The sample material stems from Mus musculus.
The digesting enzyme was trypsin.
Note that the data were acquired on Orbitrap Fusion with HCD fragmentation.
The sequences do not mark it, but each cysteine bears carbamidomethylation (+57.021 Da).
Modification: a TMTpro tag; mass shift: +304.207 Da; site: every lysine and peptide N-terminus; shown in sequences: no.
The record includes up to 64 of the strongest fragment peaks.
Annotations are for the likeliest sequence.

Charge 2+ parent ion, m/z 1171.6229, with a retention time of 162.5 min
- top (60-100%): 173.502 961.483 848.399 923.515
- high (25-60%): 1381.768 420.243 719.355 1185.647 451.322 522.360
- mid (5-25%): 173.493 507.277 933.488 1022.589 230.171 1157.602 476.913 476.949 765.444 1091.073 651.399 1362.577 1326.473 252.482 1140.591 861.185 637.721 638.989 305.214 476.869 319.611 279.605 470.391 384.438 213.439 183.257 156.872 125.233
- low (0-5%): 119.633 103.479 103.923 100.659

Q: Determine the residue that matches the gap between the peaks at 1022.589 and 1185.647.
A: Gap of 163.058 observed, consistent with residue mass 163.063 for tyrosine (Y).

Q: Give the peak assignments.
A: {"305.214": "intact tag", "420.243": "b_1", "451.322": "y_1", "507.277": "b_2", "522.360": "y_2", "651.399": "y_3", "719.355": "b_4", "765.444": "y_4", "848.399": "b_5", "923.515": "y_6", "933.488": "a_6", "961.483": "b_6", "1022.589": "y_7", "1157.602": "b_8", "1185.647": "y_8", "1381.768": "y_10"}

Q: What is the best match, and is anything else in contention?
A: DSPDELPVYVGTNEAK (confidence 0.99)

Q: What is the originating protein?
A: Histone PARylation factor 1 (Hpf1, Q8CFE2), residues 134 to 149.

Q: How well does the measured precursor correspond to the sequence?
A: Referenced to the computed m/z of 1171.6222, the error is +0.6 ppm.

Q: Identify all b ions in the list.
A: b1, b2, b4, b5, b6 and b8.